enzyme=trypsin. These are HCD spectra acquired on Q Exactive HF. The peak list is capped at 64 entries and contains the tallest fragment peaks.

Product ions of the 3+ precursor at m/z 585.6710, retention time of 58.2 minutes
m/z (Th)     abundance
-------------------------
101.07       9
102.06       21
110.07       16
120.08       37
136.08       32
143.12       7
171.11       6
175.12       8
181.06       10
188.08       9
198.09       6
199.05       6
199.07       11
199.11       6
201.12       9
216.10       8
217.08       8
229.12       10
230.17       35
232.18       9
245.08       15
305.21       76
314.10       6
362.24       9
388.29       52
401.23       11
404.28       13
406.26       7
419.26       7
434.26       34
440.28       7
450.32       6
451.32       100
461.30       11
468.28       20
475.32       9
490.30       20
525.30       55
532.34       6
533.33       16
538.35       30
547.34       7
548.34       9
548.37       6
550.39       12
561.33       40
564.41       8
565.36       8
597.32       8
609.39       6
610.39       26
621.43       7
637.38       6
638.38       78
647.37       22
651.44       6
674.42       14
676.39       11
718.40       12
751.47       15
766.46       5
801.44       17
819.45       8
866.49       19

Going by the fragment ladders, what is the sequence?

The precursor is at m/z 585.6710, its charge is 3+, and its neutral mass is 1753.991 Da.

Starting from water plus a proton (19.018), the y series reads from the C-terminus:
y1 451.32: +432.30 = K(+304.21)
y2 538.35: +87.03 = S
y3 651.44: +113.09 = L/I
y4 766.46: +115.02 = D
Remainder from the last y ion to MH+: 988.54 = residues not identified by this step

Starting from a proton (1.007), the b series reads from the N-terminus:
b1 434.26: +433.25 = E with the terminal +304.21
b2 533.33: +99.07 = V
b3 647.37: +114.04 = N
b4 718.40: +71.03 = A
b5 819.45: +101.05 = T

Between the cleavages of b 819.45 and y 766.46, by the precursor mass: 170.10 = a gap that could be A + V, or G + L/I

The steps fix (+304.21)-EVNAT(170.10 Da)DLSK(+304.21), where a mass stands for residues that they leave open. Any L could be I.

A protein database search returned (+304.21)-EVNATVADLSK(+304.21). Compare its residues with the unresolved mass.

170.10 = VA (calculated 170.106)
Total: 1754.007 Da calculated, 1753.991 Da from the precursor.

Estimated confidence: 90%
Labelled peaks:
451.32  y1+ +K(+304.21)
538.35  y2+ +S
651.44  y3+ +L
766.46  y4+ +D
419.26  y5++ +A
434.26  b1+ +(+304.21)-E
533.33  b2+ +V
647.37  b3+ +N
718.40  b4+ +A
819.45  b5+ +T
801.44  b5-H2O+
406.26  a1+
102.06  imm. E
305.21  cleaved tag